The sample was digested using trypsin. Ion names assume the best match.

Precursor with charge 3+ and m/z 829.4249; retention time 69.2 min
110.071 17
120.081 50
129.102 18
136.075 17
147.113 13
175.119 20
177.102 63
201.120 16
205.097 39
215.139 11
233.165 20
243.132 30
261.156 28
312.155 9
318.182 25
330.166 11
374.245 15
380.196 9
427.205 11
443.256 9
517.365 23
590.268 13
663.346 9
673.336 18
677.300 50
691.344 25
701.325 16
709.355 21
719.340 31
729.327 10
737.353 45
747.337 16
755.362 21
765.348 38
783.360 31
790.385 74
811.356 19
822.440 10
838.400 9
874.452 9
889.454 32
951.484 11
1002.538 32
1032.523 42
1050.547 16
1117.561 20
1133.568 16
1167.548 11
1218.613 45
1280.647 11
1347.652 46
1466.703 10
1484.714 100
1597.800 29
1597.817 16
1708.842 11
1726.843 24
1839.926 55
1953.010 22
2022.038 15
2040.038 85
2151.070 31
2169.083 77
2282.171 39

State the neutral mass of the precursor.
The calculation (m/z − 1.00728) × 3 returns 2485.253 Da.

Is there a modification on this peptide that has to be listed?
No.

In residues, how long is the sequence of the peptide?
Length: 21 residues.

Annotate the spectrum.
175.12: y1, 427.21: y3, 590.27: y4, 677.30: y5, 790.39: y6, 1117.56: y9, 1218.61: y10, 1347.65: y11, 1597.80: y13, 1726.84: y14, 1839.93: y15, 1953.01: y16, 2040.04: y17, 2169.08: y18, 2282.17: y19, 205.10: b2, 318.18: b3, 1597.82: b14, 1708.84: y14-H2O, 2022.04: y17-H2O, 2151.07: y18-H2O, 1466.70: b13-H2O, 177.10: a2, 215.14: int LE-CO, 243.13: int LE, 312.16: int LES-H2O, 330.17: int LES, 380.20: int ELH, 110.07: Imm-H, 120.08: Imm-F, 136.08: Imm-Y

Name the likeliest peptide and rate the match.
GFLESILELHETDLVLSYHDR
Conf.: 99%
Not ruled out: none

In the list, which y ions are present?
y1, y3, y4, y5, y6, y9, y10, y11, y13, y14, y15, y16, y17, y18 and y19.